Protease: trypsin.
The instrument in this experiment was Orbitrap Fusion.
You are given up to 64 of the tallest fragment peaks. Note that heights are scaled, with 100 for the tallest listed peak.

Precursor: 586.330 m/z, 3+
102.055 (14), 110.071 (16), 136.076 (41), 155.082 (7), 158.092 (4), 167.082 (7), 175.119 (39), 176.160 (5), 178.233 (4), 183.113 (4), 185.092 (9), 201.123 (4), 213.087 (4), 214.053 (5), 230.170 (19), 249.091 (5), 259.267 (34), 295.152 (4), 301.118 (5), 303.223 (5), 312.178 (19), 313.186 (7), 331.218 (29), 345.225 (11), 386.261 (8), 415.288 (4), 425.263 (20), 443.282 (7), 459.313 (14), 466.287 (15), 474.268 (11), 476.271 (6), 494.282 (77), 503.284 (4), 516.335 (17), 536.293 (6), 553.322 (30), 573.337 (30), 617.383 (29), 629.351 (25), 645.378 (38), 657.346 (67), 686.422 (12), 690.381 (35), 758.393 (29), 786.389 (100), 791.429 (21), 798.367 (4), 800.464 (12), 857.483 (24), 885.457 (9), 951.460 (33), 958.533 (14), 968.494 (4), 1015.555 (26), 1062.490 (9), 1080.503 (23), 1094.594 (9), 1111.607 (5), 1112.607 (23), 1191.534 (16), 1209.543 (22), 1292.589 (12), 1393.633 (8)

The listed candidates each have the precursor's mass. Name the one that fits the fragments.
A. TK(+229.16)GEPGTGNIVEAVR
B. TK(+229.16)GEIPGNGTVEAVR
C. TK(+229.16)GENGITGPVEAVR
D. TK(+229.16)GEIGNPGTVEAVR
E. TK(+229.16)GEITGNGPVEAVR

Result: A, TK(+229.16)GEPGTGNIVEAVR. b and y ion matches: 13 for A, 8 for B, 8 for C, 8 for D and 8 for E.

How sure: secure, 99%
Explained peaks: {"y1": 175.119, "b4": 645.378, "y5": 573.337, "a4": 617.383, "y10": 1015.555, "y8": 857.483, "y11": 1112.607, "cleaved tag": 230.170, "b3": 516.335, "y9": 958.533, "b2": 459.313, "E immonium": 102.055, "y7": 800.464, "y6": 686.422, "y3": 345.225, "y4": 474.268, "y11-H2O": 1094.594, "y1-NH3": 158.092}